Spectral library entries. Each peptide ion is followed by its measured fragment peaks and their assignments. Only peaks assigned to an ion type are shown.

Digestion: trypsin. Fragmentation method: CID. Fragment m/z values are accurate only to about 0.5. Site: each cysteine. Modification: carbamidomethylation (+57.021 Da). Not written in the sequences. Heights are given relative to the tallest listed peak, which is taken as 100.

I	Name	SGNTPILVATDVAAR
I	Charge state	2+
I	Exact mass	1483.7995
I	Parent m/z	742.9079
     Ion m/z      rel_int          ion
--------------------------------------
      360.09           22           b4
      531.06           23           y5
      552.07           16       b6-H2O
      563.20           21       y11 2+
      613.71           19       y12 2+
      632.12           31           y6
      633.17           17   y6 isotope
      665.17           28       b7-H2O
      666.11           32       b7-NH3
      667.14           15 b7-NH3 isotope
      703.18           98           y7
      704.12           43   y7 isotope
      733.75          100  prec-H2O 2+
      764.26           28       b8-H2O
      802.18           47           y8
      803.11           26   y8 isotope
      915.23           20           y9
     1125.31           68          y11
Confidence in the match: firm